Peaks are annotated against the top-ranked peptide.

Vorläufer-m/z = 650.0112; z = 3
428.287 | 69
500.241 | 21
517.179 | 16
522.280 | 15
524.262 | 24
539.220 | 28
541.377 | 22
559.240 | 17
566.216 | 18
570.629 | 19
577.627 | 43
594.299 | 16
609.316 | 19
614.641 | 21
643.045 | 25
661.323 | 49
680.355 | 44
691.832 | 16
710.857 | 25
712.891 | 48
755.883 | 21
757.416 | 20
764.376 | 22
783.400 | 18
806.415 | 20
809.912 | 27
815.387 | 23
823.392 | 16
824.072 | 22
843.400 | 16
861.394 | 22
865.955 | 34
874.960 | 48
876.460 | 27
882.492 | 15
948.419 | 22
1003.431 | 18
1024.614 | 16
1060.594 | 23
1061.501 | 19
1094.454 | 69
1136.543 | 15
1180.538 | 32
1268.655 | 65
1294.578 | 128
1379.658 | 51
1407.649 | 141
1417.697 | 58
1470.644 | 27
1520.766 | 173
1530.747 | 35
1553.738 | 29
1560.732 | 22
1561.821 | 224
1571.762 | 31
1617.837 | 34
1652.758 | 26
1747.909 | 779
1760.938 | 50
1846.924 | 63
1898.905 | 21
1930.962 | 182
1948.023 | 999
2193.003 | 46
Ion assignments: [(428.287, "y4"), (522.280, "y9 2+"), (524.262, "b4"), (541.377, "y5"), (680.355, "b5"), (712.891, "y12 2+"), (865.955, "b14 2+"), (1268.655, "y11"), (1294.578, "b10"), (1379.658, "a11"), (1407.649, "b11"), (1520.766, "b12"), (1561.821, "y13"), (1747.909, "y14"), (1948.023, "p")]
Rank 1: TVWHRPQNC(cam)DIIPLAK (0.99)
Modified residues: carbamidomethylation on C9; Calculated mass: 1947.0149 Da; Mass error: -1.6 ppm; Explained intensity: 65%; Bonds covered: 9 of 15; Species: Mus musculus; Precursor neutral mass: 1947.012 Da; Order taken from the database: T1-V2, P6-Q7, N8-D10, P13-L14, A15-K16

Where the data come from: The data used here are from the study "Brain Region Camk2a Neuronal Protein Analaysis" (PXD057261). Organism of origin: Mus musculus. Camk2a+ excitatory neurons in mice were labelled in vivo with a cell-type-specific BONCAT tool (mutant PheRS expressed under Camk2a-Cre), brain regions were dissected, and labelled nascent proteins were enriched and analysed by LC-MS. These runs compare cortex from a BONCAT transgenic mouse with a wild-type background control to identify labelled neuronal proteins. Experimental condition: extract: BONCAT-labelled protein enrichment (DBCO beads). Digestion of the proteins employed trypsin. MS/MS acquired on timsTOF Pro.